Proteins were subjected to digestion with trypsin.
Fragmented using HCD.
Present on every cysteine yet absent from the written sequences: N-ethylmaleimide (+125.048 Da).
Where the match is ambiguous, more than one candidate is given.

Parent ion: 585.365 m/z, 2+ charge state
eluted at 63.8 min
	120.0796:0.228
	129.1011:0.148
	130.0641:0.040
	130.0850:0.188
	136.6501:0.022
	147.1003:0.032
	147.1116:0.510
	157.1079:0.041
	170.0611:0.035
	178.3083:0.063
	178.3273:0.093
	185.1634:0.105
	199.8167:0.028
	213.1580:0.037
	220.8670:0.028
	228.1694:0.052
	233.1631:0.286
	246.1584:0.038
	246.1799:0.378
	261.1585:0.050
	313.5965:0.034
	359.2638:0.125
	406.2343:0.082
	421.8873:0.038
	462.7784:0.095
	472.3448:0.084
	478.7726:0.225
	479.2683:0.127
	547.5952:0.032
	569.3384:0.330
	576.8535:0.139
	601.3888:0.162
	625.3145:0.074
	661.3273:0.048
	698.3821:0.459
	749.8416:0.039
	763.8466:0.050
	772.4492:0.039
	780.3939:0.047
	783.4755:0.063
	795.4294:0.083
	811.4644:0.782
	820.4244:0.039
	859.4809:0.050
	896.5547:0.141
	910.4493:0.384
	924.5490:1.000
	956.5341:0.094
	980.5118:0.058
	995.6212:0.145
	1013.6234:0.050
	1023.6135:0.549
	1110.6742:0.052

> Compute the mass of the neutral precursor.
The expression (m/z − 1.00728) × 2 evaluates to 1168.715 Da.

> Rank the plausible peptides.
RAIIDELLVK [high, 99%]

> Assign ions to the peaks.
129.10 y1-H2O | 130.09 y1-NH3 | 147.11 y1 | 185.16 internal-LV-CO | 213.16 internal-LV | 228.17 y2-H2O | 246.18 y2 | 359.26 y3 | 406.23 b7^2+ | 462.78 b8^2+ | 472.34 y4 | 569.34 b5 | 576.85 prec-NH3^2+ | 601.39 y5 | 698.38 b6 | 811.46 b7 | 896.55 a8 | 924.55 b8 | 995.62 y9-H2O | 1013.62 y9 | 1023.61 b9

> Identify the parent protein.
FGENESH: predicted gene_6.231 protein (FGENESH: predicted gene_6.231, A0A0K3CET5, Rhodotorula toruloides), residues 649 to 658; it is shared, with other genes numbering 3.

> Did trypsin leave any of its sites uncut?
No cut occurred after R1, so the count is 1.

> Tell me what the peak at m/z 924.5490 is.
The identity of the m/z 924.5490 peak is b8: the first 8 residues (RAIIDELL), charge 1+.

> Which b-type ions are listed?
b5, b6, b7, b8 and b9.